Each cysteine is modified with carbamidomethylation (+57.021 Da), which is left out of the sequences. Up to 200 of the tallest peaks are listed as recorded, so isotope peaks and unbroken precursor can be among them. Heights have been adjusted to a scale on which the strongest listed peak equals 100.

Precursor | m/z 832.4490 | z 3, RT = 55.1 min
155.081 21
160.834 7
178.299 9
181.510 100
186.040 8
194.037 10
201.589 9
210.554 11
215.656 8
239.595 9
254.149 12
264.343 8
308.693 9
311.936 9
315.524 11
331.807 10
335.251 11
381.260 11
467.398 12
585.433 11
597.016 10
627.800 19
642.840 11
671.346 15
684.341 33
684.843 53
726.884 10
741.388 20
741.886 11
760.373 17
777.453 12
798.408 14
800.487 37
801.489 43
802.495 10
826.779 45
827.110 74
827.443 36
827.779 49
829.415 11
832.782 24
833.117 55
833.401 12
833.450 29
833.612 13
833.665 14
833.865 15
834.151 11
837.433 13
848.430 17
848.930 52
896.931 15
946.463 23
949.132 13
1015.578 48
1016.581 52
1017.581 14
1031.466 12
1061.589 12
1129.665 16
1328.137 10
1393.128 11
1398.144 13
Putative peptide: GPVGDNVFHIAM[+15.9949]LLNTPSTLAIAK
Reliability: 0.90
Modified residues: oxidation on M12; Calculated mass: 2494.3254 Da; Precursor error: -0.1 ppm; Intensity explained: 39%; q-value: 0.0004; Residues whose order the peaks leave open: G1-P2, G4-M12, N15-T16, P17-K24
Annotation: 155.081 is b2+, 254.149 is b3+, 627.800 is b12++, 684.341 is b13++, 684.843 is b13++ isotope, 800.487 is y8+, 826.779 is precursor-NH3+++, 827.110 is precursor-NH3+++ isotope, 827.443 is precursor-NH3+++ 2nd isotope, 827.779 is precursor-NH3+++ 3rd isotope, 848.430 is b16++, 1015.578 is y10+, 1016.581 is y10+ isotope, 1017.581 is y10+ 2nd isotope

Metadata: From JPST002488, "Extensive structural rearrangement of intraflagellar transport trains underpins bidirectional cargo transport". Species: Chlamydomonas reinhardtii. Proteolysis: trypsin. Mass spectrometer used: Orbitrap Eclipse.